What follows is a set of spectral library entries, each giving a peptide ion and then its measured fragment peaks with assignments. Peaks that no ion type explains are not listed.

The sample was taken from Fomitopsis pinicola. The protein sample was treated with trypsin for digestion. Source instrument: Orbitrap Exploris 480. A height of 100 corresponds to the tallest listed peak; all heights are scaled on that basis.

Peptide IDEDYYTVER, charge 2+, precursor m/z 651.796
1) 1189.507 100 y9
2) 830.405 92 y6
3) 1074.472 77 y8
4) 229.119 62 b2
5) 667.339 61 y5
6) 175.119 58 y1
7) 945.434 51 y7
8) 136.076 47 Y immonium
9) 201.124 43 a2
10) 504.274 37 y4
Confidence in the match: very high, 99%